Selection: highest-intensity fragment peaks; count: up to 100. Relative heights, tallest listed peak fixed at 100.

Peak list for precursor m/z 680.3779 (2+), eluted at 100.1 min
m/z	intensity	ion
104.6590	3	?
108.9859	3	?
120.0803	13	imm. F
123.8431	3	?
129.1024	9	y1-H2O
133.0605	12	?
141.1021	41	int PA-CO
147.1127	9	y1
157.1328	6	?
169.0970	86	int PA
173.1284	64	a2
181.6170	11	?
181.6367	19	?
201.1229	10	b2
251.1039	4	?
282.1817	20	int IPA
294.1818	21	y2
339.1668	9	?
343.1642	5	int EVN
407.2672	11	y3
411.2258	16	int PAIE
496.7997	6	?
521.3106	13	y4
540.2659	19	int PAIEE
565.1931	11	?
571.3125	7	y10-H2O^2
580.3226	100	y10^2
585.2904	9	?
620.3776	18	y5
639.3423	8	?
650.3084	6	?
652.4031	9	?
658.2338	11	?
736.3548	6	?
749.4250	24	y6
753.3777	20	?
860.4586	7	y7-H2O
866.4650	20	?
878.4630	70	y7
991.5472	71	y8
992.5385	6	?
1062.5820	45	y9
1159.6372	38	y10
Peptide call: SIPAIEEVNIFK
Confidence in the match: high
Mods: none; Molecular formula: C63H102N14O19; Theoretical neutral mass: 1358.7446 Da; Intensity explained: 80%; Peptide ends: one end was not made by the enzyme; Residues whose order the peaks leave open: S1-I2

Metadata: The analysed material came from Arabidopsis thaliana. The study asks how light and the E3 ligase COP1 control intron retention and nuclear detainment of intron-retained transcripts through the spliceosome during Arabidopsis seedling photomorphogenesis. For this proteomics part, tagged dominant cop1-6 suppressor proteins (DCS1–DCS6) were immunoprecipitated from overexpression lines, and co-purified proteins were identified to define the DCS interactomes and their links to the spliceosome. Conditions of this sample: genotype: DCS1 overexpression (YFP tag); treatment: immunoprecipitation bait DCS1 (YFP tag). Cleavage enzyme: trypsin. Spectra from Orbitrap Fusion, fragmentation method HCD.